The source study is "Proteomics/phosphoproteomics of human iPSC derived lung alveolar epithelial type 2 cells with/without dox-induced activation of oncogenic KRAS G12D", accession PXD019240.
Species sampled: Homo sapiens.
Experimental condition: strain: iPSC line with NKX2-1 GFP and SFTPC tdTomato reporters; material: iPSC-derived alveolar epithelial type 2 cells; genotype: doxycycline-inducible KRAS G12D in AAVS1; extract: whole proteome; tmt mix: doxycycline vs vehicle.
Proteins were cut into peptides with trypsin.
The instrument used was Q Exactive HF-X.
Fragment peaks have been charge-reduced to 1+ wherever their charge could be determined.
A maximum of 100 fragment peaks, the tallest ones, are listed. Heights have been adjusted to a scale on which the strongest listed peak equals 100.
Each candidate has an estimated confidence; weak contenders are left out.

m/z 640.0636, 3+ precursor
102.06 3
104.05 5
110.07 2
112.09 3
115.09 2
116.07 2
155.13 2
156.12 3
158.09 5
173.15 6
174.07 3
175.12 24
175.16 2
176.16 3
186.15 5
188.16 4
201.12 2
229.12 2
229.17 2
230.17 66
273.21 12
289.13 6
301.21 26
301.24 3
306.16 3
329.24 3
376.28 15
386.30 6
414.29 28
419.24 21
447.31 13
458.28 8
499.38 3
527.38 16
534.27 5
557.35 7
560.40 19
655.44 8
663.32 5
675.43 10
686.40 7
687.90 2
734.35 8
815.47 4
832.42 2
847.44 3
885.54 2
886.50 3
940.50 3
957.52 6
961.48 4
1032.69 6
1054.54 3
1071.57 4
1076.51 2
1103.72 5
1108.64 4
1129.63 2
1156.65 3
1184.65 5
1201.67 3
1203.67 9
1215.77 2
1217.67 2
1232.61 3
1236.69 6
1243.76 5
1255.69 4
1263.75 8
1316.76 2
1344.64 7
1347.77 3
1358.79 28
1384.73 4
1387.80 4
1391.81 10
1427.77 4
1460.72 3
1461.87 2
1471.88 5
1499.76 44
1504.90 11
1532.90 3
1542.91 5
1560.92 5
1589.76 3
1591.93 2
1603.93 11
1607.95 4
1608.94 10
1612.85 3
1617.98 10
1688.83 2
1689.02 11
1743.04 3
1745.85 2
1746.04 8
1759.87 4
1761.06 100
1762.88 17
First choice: [TMT6plex]-ALIQC[Carbamidomethyl]AK[TMT6plex]DIAK[TMT6plex]
Reliability: 0.99
Other possibilities: nothing close
Share of listed intensity explained: 40%
Species: Homo sapiens
Neutral mass: 1917.169 Da
Stretches of unproven order: none
Ion assignments: tag ion 230.17, b(8) 1358.79, b(2) 414.29, b(1) 301.21, y(3) 560.40, b(3) 527.38, y(1) 376.28, y(2) 447.31, a(1) 273.21, y(9) 1504.90, y(4) 675.43, y(8) 1391.81, y(10) 1617.98, y(7) 1263.75, b(4) 655.44, y(5) 1032.69, a(2) 386.30, y(6) 1103.72, b(9) 1471.88, b(7) 1243.76, b(10) 1542.91, b(5) 815.47, a(3) 499.38, b(6) 886.50, y(8)-NH3^2+ 687.90, a(7) 1215.77